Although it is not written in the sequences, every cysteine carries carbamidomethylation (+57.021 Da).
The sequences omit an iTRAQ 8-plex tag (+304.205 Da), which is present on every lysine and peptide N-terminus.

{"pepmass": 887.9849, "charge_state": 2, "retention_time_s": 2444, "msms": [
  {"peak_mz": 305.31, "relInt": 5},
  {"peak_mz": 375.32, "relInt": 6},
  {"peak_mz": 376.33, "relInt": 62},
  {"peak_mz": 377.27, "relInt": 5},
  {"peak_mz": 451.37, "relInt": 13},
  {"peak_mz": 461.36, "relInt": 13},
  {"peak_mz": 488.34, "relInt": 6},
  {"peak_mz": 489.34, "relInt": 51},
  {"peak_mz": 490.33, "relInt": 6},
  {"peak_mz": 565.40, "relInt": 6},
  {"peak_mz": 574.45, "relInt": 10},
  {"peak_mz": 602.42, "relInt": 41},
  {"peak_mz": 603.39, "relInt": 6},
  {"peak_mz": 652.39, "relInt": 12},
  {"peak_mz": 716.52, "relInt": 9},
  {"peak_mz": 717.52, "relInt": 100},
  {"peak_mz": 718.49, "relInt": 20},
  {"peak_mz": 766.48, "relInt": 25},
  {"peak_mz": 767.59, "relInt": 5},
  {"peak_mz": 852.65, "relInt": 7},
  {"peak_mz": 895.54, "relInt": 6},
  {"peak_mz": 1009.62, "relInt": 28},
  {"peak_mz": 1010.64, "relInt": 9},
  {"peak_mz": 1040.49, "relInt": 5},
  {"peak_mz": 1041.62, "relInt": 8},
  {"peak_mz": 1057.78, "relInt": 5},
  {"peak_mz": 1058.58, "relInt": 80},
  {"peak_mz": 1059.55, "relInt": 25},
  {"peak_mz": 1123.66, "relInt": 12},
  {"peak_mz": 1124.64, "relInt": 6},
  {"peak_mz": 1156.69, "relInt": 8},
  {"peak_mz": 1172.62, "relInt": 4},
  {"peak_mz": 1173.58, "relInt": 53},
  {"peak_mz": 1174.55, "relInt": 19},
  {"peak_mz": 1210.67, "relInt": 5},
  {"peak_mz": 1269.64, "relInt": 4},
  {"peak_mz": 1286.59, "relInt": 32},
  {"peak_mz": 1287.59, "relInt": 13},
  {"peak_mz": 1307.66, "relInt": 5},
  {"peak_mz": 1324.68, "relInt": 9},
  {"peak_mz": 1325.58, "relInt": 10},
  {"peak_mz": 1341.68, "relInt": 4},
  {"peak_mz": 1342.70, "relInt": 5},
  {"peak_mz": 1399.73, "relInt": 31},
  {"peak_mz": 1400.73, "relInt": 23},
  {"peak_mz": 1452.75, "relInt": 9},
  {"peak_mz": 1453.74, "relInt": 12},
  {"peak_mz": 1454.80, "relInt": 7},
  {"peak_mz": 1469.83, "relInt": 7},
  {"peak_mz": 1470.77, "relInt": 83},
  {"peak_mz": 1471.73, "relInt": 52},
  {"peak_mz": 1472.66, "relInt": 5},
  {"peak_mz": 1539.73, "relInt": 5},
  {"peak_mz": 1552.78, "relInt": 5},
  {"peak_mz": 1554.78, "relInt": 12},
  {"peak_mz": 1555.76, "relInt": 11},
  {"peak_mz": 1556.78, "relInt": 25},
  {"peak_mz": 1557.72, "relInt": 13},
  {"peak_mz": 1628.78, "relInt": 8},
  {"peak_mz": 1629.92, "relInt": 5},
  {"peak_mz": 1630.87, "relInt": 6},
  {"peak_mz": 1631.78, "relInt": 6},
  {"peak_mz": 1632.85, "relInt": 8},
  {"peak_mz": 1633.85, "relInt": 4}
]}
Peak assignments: 376.33 is b1, 377.27 is b1 isotope, 451.37 is y1, 461.36 is a2, 489.34 is b2, 490.33 is b2 isotope, 565.40 is y2, 574.45 is a3, 602.42 is b3, 603.39 is b3 isotope, 652.39 is y3, 717.52 is b4, 718.49 is b4 isotope, 766.48 is y4, 767.59 is y4 isotope, 895.54 is y5, 1009.62 is b6, 1010.64 is b6 isotope, 1040.49 is y6-18, 1041.62 is y6-17, 1058.58 is y6, 1059.55 is y6 isotope, 1123.66 is b7, 1124.64 is b7 isotope, 1173.58 is y7, 1174.55 is y7 isotope, 1210.67 is b8, 1269.64 is y8-17, 1286.59 is y8, 1287.59 is y8 isotope, 1307.66 is b9-17, 1324.68 is b9, 1399.73 is y9, 1400.73 is y9 isotope
Leading candidate: ALIDYENSNK
Conf.: high
Modified residues: only the fixed ones
Molecular formula: C64[13C]14H127N19[15N]2O25
Intensity explained: 68%
Bonds covered: 9 of 9
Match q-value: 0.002
Observed mass: 1773.955 Da
Residues the ladder does not order: none

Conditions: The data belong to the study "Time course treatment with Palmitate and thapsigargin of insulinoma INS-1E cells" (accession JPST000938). Sample source (organism): Rattus rattus. Sample details: material: INS-1E insulinoma cells; strain: INS-1E. Digest: trypsin. MS/MS on LTQ Orbitrap Velos, fragmentation by CID. Expect fragment mass errors of up to 0.5 m/z.